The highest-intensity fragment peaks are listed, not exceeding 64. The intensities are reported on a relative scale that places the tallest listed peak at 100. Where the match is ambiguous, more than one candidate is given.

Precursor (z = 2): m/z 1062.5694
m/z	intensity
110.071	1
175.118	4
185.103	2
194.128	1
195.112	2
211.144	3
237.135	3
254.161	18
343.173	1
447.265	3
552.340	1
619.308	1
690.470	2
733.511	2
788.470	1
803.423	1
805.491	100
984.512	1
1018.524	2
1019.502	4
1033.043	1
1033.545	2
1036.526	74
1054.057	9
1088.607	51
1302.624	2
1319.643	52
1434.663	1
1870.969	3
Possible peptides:
1) PRPIILDPADPTGNLGHNAR	90%
Mods: none
Elemental formula: C92H150N30O28
Protein's organism: Homo sapiens
Neutral mass: 2123.124 Da
Ions assigned:
110.071	1	Imm-H
175.118	4	y1
185.103	2	unassigned
194.128	1	unassigned
195.112	2	unassigned
211.144	3	int. PI
237.135	3	b2-NH3
254.161	18	b2
343.173	1	y3-NH3
447.265	3	unassigned
552.340	1	int. PIILD
619.308	1	unassigned
690.470	2	b6
733.511	2	unassigned
788.470	1	b7-NH3
803.423	1	unassigned
805.491	100	b7
984.512	1	unassigned
1018.524	2	y10-H2O
1019.502	4	y10-NH3
1033.043	1	unassigned
1033.545	2	unassigned
1036.526	74	y10
1054.057	9	p-NH3²⁺
1088.607	51	b10
1302.624	2	y13-NH3
1319.643	52	y13
1434.663	1	y14
1870.969	3	y18

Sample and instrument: The sample was obtained from Homo sapiens. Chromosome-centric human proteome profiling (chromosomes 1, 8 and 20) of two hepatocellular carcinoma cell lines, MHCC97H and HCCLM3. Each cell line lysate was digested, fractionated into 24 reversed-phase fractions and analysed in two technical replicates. Experimental condition: run type: fraction series; strain: HCCLM3; material: cells; health: hepatocellular carcinoma; method: Q Exactive, data-dependent LC-MS/MS. Peptide fragmentation: HCD.